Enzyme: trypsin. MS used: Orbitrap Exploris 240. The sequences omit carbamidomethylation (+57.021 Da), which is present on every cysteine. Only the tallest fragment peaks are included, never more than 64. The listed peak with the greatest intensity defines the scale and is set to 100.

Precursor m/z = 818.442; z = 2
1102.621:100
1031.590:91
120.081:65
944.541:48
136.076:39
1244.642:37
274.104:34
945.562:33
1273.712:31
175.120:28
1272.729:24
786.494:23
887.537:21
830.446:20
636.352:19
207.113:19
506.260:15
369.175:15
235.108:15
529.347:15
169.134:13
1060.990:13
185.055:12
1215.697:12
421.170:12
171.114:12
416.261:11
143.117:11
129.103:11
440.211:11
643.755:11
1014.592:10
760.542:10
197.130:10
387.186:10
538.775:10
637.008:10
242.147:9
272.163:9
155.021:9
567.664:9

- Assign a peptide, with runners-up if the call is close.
  - FSEGLASGTSGILGLAR (confidence 99%)

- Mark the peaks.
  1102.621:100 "y12"
1031.590:91 "y11"
120.081:65 "imm F"
944.541:48 "y10"
136.076:39 "?"
1244.642:37 "?"
274.104:34 "internal SEG"
945.562:33 "?"
1273.712:31 "?"
175.120:28 "y1"
1272.729:24 "y14"
786.494:23 "y8"
887.537:21 "y9"
830.446:20 "?"
636.352:19 "?"
207.113:19 "a2"
506.260:15 "?"
369.175:15 "?"
235.108:15 "b2"
529.347:15 "y5"
169.134:13 "?"
1060.990:13 "?"
185.055:12 "?"
1215.697:12 "y13"
421.170:12 "b4"
171.114:12 "internal GL"
416.261:11 "y4"
143.117:11 "internal GL-CO"
129.103:11 "?"
440.211:11 "?"
643.755:11 "?"
1014.592:10 "?"
760.542:10 "?"
197.130:10 "?"
387.186:10 "internal SEGL"
538.775:10 "?"
637.008:10 "?"
242.147:9 "?"
272.163:9 "internal LAS"
155.021:9 "?"
567.664:9 "?"